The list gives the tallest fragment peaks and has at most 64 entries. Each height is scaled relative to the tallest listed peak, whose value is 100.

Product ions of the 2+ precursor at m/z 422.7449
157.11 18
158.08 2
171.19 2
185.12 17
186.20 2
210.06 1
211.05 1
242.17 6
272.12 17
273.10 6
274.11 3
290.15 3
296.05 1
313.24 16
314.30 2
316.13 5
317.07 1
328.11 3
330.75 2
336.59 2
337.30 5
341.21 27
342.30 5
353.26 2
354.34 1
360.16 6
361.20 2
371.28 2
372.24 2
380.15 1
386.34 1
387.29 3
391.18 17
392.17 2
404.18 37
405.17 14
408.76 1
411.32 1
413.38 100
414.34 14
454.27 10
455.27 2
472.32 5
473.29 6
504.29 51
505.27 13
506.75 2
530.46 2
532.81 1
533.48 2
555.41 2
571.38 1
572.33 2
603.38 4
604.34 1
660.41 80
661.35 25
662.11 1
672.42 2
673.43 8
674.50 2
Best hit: AIGVLTDR 0.99
Modified residues: none; Molecular formula: C36H65N11O12; Calculated mass: 843.4814 Da; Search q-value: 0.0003; Protein match: Uncharacterized protein (CHLRE_07g322800v5, A0A2K3DJ58); Protein's organism: Chlamydomonas reinhardtii; Precursor neutral mass: 843.475 Da
Fragment ions:
mz,ion
413.38,precursor-18^2
660.41,y6
504.29,y4
341.21,b4
661.35,y6+i
157.11,a2 or y1-18
185.12,b2
272.12,y2-18
391.18,y3
313.24,a4
505.27,y4+i
454.27,b5
242.17,b3
603.38,y5
387.29,y7^2
290.15,y2
555.41,b6
392.17,y3+i
455.27,b5+i
604.34,y5+i

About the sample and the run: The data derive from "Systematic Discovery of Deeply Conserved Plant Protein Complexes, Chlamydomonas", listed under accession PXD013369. Taxon: Chlamydomonas reinhardtii. The sample: run type: fraction series; strain: UTEX 2337 (cell wall-less); material: whole cells; extract: nuclear extract (CelLytic PN kit); method: size exclusion fractionation (BioSep-SEC-s4000), Orbitrap Fusion; fraction: 34. Protease used: trypsin. MS2 resolution: low (0.5 m/z tolerance).